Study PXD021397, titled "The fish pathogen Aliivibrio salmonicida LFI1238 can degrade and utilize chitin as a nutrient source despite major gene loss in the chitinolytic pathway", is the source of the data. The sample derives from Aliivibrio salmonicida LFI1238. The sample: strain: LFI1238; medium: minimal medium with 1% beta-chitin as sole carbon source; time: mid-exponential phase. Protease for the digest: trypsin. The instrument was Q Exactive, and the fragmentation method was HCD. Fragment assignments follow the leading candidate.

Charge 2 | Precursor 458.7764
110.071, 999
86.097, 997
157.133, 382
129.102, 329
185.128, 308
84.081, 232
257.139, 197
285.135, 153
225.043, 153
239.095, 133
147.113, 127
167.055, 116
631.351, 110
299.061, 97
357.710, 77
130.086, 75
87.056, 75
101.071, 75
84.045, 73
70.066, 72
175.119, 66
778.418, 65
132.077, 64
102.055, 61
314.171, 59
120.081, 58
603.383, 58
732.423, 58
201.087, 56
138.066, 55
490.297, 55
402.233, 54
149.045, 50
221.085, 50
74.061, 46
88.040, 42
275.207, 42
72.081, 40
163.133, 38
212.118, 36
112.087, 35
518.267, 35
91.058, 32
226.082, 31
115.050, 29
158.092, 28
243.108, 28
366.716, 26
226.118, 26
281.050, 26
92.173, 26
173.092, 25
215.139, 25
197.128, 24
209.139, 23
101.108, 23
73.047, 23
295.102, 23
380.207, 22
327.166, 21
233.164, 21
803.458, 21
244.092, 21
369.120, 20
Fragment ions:
147.113 y1 +K
275.207 y2 +K
490.297 y4 +TN
603.383 y5 +L
732.423 y6 +E
366.716 y6^2+
803.458 y7 +A
402.233 y7^2+
185.128 b2 +LA
314.171 b3 +E
129.102 y1-H2O
130.086 y1-NH3
357.710 y6-H2O^2+
157.133 a2
74.061 imm. T
84.045 imm. E-H2O
84.081 imm. K-NH3
86.097 imm. L/I
87.056 imm. N
101.108 imm. K
102.055 imm. E
Assignment: LAELTNKK, probability 99%
Calculated mass: 915.5389 Da | Share of listed intensity explained: 49% | Backbone bonds with an ion: 6 of 7 | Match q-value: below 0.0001 | From protein: Iron(III) ABC transporter, periplasmic iron-compound-binding protein (fbpA, B6EL20) | Position in protein: 84-91 | Measured neutral mass: 915.538 Da